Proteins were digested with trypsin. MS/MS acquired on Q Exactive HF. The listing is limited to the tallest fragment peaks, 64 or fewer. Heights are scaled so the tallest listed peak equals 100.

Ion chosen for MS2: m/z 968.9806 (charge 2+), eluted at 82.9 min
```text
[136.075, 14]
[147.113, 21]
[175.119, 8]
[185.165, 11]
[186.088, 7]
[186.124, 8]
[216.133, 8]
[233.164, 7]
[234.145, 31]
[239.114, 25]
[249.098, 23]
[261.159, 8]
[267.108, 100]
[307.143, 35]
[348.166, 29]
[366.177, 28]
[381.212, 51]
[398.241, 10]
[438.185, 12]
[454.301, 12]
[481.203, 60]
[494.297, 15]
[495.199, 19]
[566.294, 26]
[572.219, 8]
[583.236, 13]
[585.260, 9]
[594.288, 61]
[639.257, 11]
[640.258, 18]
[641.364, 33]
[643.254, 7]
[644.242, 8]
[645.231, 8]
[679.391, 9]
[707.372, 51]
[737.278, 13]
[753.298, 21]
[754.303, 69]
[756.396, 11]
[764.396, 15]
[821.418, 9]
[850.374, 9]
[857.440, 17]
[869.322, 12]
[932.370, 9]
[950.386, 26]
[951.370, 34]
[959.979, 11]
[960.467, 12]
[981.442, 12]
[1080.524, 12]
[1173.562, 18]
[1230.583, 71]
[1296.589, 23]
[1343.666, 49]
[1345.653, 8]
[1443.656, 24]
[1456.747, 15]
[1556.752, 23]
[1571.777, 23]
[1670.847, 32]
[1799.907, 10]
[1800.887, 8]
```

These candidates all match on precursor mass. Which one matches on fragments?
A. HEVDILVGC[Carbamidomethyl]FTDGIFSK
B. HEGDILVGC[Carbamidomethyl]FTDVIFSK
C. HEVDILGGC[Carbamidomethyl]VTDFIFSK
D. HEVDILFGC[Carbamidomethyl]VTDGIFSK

Candidate C: HEVDILGGC[Carbamidomethyl]VTDFIFSK.

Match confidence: 99%
Ions assigned: y1 (147.113); y2 (234.145); y3 (381.212); y4 (494.297); y5 (641.364); y6 (756.396); y7 (857.440); y10 (1173.562); y11 (1230.583); y12 (1343.666); y13 (1456.747); y14 (1571.777); y15 (1670.847); b2 (267.108); b3 (366.177); b4 (481.203); b5 (594.288); b6 (707.372); b7 (764.396); b8 (821.418); b9 (981.442); b10 (1080.524); b12 (1296.589); b13 (1443.656); b14 (1556.752); y2-H2O (216.133); b2-H2O (249.098); b3-H2O (348.166); a2 (239.114); a5 (566.294); parent-H2O++ (959.979); parent-NH3++ (960.467); int. FI-CO (233.164); int. FI (261.159)